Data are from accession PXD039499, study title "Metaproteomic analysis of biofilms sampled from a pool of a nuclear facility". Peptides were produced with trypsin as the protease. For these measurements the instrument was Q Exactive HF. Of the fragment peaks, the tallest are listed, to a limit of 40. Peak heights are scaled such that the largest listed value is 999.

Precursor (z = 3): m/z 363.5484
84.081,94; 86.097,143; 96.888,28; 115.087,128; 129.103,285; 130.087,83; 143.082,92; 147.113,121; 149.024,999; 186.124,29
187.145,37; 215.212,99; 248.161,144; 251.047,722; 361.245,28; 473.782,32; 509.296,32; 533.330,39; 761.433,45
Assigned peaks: {"immonium K-17": 84.081, "immonium L/I": 86.097, "a2": 115.087, "y1-18": 129.103, "y1-17": 130.087, "b2": 143.082, "y1": 147.113, "y2": 248.161, "y3": 361.245, "y9^2": 473.782, "y10^2": 509.296, "y5": 533.330, "y7": 761.433}
Assignment: AAGKDLATLTK
P(correct): 99%
PTMs: none; Chemical formula: C47H85N13O16; Calculated monoisotopic mass: 1087.6237 Da; Mass error: -0.3 ppm; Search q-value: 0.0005; Precursor neutral mass: 1087.623 Da; Residues whose order the peaks leave open: G3-K4, D5-L6, A7-T8